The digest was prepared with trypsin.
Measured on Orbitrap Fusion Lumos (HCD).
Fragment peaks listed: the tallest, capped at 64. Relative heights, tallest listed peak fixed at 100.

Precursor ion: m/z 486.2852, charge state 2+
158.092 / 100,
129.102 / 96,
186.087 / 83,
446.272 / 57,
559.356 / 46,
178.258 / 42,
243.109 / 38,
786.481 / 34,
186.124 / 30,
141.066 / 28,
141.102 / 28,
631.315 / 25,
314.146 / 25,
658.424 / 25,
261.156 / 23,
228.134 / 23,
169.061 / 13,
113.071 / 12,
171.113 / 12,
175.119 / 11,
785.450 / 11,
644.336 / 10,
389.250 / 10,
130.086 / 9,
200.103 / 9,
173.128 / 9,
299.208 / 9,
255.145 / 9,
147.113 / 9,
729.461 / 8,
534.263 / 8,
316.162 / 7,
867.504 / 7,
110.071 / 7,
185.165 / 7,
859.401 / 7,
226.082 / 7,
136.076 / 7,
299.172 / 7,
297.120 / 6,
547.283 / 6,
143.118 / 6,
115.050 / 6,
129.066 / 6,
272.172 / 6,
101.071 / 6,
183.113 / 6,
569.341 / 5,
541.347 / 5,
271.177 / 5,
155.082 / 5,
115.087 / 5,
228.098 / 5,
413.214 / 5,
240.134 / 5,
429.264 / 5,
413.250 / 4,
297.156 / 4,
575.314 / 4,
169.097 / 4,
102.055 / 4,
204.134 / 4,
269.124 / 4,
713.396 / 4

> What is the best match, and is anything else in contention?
{"NAGAVIGKGGK": "firm"}

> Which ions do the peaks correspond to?
101.071 → int. AG-CO
115.050 → int. GG
129.066 → int. AG
129.102 → y1-H2O
130.086 → y1-NH3
143.118 → int. AV-CO
147.113 → y1
158.092 → a2
169.061 → b2-NH3
171.113 → int. AV
186.087 → b2
186.124 → y2-H2O
200.103 → int. AGA
204.134 → y2
226.082 → b3-NH3
228.134 → int. GAV
243.109 → b3
261.156 → y3
297.120 → b4-NH3
299.172 → int. AGAV
299.208 → int. IGK
314.146 → b4
389.250 → y4
413.214 → b5
429.264 → y10^2+
446.272 → y5
559.356 → y6
658.424 → y7
729.461 → y8
786.481 → y9

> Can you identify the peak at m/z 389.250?
You are looking at y4 at m/z 389.250, which corresponds to the last 4 residues (KGGK), charge 1+.

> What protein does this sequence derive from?
Heterogeneous nuclear ribonucleoprotein K (HNRNPK, P61978), residues 53 to 63.

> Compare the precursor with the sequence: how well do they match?
m/z (calc) = 486.2853; error = -0.1 ppm.

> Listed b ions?
b2, b3, b4 and b5.